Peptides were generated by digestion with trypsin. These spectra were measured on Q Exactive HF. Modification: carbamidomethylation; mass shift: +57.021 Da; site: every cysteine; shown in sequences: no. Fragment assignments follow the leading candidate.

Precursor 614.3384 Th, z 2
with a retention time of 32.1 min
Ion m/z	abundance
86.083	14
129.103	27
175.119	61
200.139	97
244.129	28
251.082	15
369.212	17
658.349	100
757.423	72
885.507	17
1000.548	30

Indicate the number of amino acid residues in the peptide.
11 residues long.

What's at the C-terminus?
Arginine, written R.

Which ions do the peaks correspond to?
* 175.119 = y1+
* 658.349 = y6+
* 757.423 = y7+
* 885.507 = y8+
* 1000.548 = y9+
* 200.139 = a2+
* 244.129 = internal DK
* 369.212 = internal GTPI

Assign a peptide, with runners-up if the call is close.
#1 NIDKVGTPIDR, 99%

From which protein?
Peptidase M13 (F6W70_01225, A0AAD3X4Q1, Microbacterium maritypicum), residues 426 to 436; it is shared, with other genes numbering 3.